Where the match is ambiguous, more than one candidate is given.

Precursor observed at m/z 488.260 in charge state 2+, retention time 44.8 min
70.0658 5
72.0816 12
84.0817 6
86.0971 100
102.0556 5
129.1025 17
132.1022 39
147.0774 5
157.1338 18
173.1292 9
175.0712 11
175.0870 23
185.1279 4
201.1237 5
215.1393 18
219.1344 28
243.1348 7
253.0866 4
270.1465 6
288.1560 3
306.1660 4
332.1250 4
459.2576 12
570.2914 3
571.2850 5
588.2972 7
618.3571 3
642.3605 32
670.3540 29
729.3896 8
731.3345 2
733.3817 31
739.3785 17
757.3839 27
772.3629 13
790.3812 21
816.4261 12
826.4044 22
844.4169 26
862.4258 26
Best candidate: LEDRGVSSL [99%]
Modifications: none
Chemical formula: C40H70N12O16
Calculated mass: 974.5033 Da
Intensity explained: 76%
Bonds covered: 7 of 8
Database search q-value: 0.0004
Taxon: Homo sapiens
Measured neutral mass: 974.505 Da
Order not shown by the fragments: R4-G5
Marked peaks:
70.0658 5 unassigned
72.0816 12 immonium V
84.0817 6 unassigned
86.0971 100 immonium L/I
102.0556 5 immonium E
129.1025 17 unassigned
132.1022 39 y(1)
147.0774 5 int SS-CO
157.1338 18 unassigned
173.1292 9 unassigned
175.0712 11 int SS
175.0870 23 unassigned
185.1279 4 unassigned
201.1237 5 y(2)-H2O
215.1393 18 a(2)
219.1344 28 y(2)
243.1348 7 b(2)
253.0866 4 unassigned
270.1465 6 unassigned
288.1560 3 y(3)-H2O
306.1660 4 y(3)
332.1250 4 unassigned
459.2576 12 unassigned
570.2914 3 unassigned
571.2850 5 b(5)
588.2972 7 unassigned
618.3571 3 y(6)
642.3605 32 a(6)
670.3540 29 b(6)
729.3896 8 a(7)
731.3345 2 unassigned
733.3817 31 y(7)
739.3785 17 b(7)-H2O
757.3839 27 b(7)
772.3629 13 unassigned
790.3812 21 unassigned
816.4261 12 a(8)
826.4044 22 b(8)-H2O
844.4169 26 b(8)
862.4258 26 y(8)

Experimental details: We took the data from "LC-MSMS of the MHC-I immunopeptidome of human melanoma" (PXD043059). Source species: Homo sapiens. Sample details: extract: MHC class I immunoprecipitated peptides. These peptides were analyzed without prior protease digestion. Measured on orbitrap.